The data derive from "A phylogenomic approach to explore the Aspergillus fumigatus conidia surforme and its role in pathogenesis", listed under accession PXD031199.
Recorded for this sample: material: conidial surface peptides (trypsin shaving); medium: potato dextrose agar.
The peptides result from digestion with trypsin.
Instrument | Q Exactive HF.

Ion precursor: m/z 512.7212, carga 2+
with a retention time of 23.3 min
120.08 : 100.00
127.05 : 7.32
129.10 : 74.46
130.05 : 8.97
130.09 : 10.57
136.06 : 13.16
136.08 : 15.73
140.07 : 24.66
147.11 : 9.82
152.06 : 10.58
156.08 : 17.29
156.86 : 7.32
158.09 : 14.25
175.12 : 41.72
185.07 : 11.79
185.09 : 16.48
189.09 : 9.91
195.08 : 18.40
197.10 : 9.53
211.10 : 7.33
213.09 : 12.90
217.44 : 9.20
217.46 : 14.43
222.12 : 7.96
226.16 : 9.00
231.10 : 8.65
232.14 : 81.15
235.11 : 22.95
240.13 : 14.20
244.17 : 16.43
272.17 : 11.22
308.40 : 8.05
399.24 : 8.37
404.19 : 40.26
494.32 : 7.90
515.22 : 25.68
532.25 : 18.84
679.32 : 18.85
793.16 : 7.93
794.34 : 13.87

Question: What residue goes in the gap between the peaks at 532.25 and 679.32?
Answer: Taking the difference yields 147.07, in agreement with phenylalanine (F), residue mass 147.07.

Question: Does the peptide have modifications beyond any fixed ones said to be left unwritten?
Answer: No.

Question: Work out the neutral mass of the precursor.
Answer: With 1.00728 as the proton mass, (m/z − 1.00728) × 2 = 1023.428 Da.

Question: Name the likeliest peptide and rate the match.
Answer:
1. ETDFQGDGR, 0.99

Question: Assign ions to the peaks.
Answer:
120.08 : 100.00 imm(F)
127.05 : 7.32 unassigned
129.10 : 74.46 unassigned
130.05 : 8.97 unassigned
130.09 : 10.57 unassigned
136.06 : 13.16 unassigned
136.08 : 15.73 unassigned
140.07 : 24.66 unassigned
147.11 : 9.82 unassigned
152.06 : 10.58 unassigned
156.08 : 17.29 unassigned
156.86 : 7.32 unassigned
158.09 : 14.25 y(1)-NH3
175.12 : 41.72 y(1)
185.07 : 11.79 unassigned
185.09 : 16.48 unassigned
189.09 : 9.91 unassigned
195.08 : 18.40 unassigned
197.10 : 9.53 unassigned
211.10 : 7.33 unassigned
213.09 : 12.90 b(2)-H2O
217.44 : 9.20 unassigned
217.46 : 14.43 unassigned
222.12 : 7.96 unassigned
226.16 : 9.00 unassigned
231.10 : 8.65 b(2)
232.14 : 81.15 y(2)
235.11 : 22.95 unassigned
240.13 : 14.20 unassigned
244.17 : 16.43 unassigned
272.17 : 11.22 unassigned
308.40 : 8.05 unassigned
399.24 : 8.37 unassigned
404.19 : 40.26 y(4)
494.32 : 7.90 unassigned
515.22 : 25.68 y(5)-NH3
532.25 : 18.84 y(5)
679.32 : 18.85 y(6)
793.16 : 7.93 unassigned
794.34 : 13.87 y(7)

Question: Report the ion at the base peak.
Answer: The annotation at m/z 120.08 is imm(F), which stands for the immonium ion of phenylalanine.

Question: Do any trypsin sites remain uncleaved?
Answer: There are none.